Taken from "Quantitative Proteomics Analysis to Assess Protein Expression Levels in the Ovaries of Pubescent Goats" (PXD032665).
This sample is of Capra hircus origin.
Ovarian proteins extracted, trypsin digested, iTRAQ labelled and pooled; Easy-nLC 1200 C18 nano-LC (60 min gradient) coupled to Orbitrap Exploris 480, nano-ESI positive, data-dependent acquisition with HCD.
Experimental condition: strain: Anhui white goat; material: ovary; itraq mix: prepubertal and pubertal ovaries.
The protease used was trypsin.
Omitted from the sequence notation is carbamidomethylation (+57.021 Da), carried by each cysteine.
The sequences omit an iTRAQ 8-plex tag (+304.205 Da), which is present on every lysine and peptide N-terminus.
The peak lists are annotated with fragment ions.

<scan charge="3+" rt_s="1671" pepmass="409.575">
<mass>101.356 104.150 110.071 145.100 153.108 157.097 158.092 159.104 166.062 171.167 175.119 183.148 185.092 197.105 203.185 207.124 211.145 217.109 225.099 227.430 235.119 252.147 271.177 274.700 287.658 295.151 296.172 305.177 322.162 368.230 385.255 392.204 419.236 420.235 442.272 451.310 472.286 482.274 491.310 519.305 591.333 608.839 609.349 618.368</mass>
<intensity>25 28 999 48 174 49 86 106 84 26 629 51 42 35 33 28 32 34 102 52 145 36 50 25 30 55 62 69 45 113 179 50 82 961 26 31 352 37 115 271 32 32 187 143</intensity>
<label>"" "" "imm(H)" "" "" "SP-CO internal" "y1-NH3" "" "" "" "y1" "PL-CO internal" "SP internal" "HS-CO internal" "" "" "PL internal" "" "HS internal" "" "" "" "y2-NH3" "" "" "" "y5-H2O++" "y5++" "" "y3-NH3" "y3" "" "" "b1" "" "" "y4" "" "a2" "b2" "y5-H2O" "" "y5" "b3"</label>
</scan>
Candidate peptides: {"DVVHSPLR": 0.99}
PTMs: only the fixed ones
Calculated monoisotopic mass: 1225.7086 Da
Backbone bonds with an ion: 6 of 7
Order taken from the database: P6-L7